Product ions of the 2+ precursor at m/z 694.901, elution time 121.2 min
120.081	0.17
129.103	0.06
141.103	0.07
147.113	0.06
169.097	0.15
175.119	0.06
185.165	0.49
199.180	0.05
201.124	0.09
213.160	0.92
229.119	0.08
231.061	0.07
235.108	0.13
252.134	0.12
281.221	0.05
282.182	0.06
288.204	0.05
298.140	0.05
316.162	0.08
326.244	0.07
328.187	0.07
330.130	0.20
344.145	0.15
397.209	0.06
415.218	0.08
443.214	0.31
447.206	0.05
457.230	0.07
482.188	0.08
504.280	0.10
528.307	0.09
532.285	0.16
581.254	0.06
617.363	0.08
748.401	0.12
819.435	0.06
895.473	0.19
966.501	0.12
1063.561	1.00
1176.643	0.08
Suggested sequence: VLIPAFMISEIR
Certainty: very strong, 99%
Mods: none
Explained intensity: 67%
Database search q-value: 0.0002
Fragment annotation: immonium F (120.081); internal-PA-CO (141.103); internal-PA (169.097); y1 (175.119); a2 (185.165); internal-IS (201.124); b2 (213.160); internal-IPA (282.182); y2 (288.204); b3 (326.244); internal-PAFM (447.206); y4 (504.280); y9++ (532.285); y5 (617.363); y6 (748.401); y7 (895.473); y8 (966.501); y9 (1063.561); y10 (1176.643)

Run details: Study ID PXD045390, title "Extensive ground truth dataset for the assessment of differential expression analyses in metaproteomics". Digestion enzyme: trypsin. Spectra were recorded on Orbitrap Exploris 480 using HCD fragmentation.